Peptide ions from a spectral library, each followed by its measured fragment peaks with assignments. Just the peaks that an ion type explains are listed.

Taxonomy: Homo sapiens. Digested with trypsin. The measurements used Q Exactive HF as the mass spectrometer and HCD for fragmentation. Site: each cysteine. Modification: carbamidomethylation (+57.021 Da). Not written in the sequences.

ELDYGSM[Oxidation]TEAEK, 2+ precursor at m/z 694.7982
129.102 30 y1-18
130.086 14 y1-17
136.076 100 imm. Y
147.113 33 y1
215.139 74 a2
221.095 11 int(M[Oxidation]T-28)
225.123 28 b2-18
235.075 9 int(SM[Oxidation])
243.135 6 b2
249.091 9 int(M[Oxidation]T)
258.146 7 y2-18
276.157 6 y2
340.150 30 b3-18
347.192 15 y3
358.161 9 b3
392.182 7 int(LDY)
476.234 10 y4
516.219 5 y9^2+
747.355 9 y7-64
804.373 35 y8-64
811.354 10 y7
850.362 7 y8-18
868.370 52 y8
967.434 9 y9-64
1031.438 16 y9
1082.463 18 y10-64
1146.459 22 y10
Probability correct: 0.99

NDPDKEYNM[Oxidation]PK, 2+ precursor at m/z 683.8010
129.102 71 y1-18
136.076 20 imm. Y
202.082 40 a2
230.077 32 b2
244.166 42 y2
463.225 20 y7^2+
505.243 17 y4
537.266 50 y9-64^2+
569.265 100 y9^2+
604.308 22 y5-64
651.803 31 prec-64^2+
668.310 26 y5
797.351 39 y6
861.445 14 y7-64
925.444 14 y7
1073.523 19 y9-64
1137.526 31 y9
Probability correct: 0.99

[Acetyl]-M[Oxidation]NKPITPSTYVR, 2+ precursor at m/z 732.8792
136.076 4 imm. Y
158.093 2 y1-17
162.059 2 a1
175.119 9 y1
190.053 29 b1
240.097 4 b2-64
243.145 22 int(NK)
286.086 2 b2-18
304.095 5 b2
368.193 2 b3-64
414.182 2 b3-18
415.163 1 b3-17
465.247 2 b4-64
517.286 1 y9^2+
581.335 3 y10^2+
700.877 4 prec-64^2+
705.355 2 y6-17
722.382 13 y6
823.429 10 y7
936.514 6 y8
1015.555 2 y9-18
1033.567 100 y9
1161.669 2 y10
1275.708 2 y11
Probability correct: 0.99

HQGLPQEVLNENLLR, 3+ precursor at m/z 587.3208
175.119 25 y1
198.124 4 int(PQ-28)
200.140 4 int(LN-28)
201.123 5 int(EV-28)
226.118 20 int(PQ)
228.134 5 int(LN)
229.119 4 int(EV)
244.093 7 int(NE)
249.099 5 b2-17
258.108 7 int(QE)
266.125 18 b2
267.145 7 b5^2+
271.177 4 y2-17
288.203 10 y2
323.146 11 b3
331.174 15 b6^2+
355.161 22 int(PQE)
395.695 18 b7^2+
401.287 7 y3
408.235 15 a4
436.230 100 b4
445.230 3 b8^2+
471.220 4 int(LNEN)
515.329 24 y4
533.283 6 b5
550.309 7 y9^2+
626.362 5 y5-18
644.372 26 y5
654.355 5 y11-17^2+
661.341 37 b6
741.388 12 y6-17
758.414 96 y6
762.386 7 a7
773.357 6 b7-17
790.383 72 b7
854.477 12 y7-17
861.456 6 a8
871.498 78 y7
889.451 26 b8
970.567 21 y8
1082.593 4 y9-17
1099.611 14 y9
Probability correct: 0.99

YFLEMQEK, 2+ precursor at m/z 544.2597
120.081 31 imm. F
129.102 12 y1-18
130.086 7 y1-17
136.076 100 imm. Y
147.113 11 y1
215.139 8 int(LE-28)
243.134 8 int(LE)
258.144 3 y2-18
260.106 2 int(MQ)
276.154 3 y2
283.144 24 a2
311.139 5 b2
386.204 2 y3-18
387.185 3 y3-17
389.151 2 int(EMQ)
404.214 2 y3
535.254 7 y4
646.285 2 y5-18
664.297 6 y5
777.380 15 y6
924.450 4 y7
Probability correct: 0.99

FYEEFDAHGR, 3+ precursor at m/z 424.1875
120.081 100 imm. F
136.076 59 imm. Y
158.092 4 y1-17
175.119 27 y1
185.103 6 y3^2+
220.621 3 y4^2+
231.097 6 int(EE-28)
232.141 9 y2
259.092 3 int(EE)
265.118 11 int(YE-28)
283.144 14 a2
293.114 7 int(YE)
351.670 5 y6^2+
369.199 8 y3
440.236 13 y4
471.707 6 y8-18^2+
555.263 13 y5
702.328 11 y6
831.371 8 y7
960.417 4 y8
Probability correct: 0.99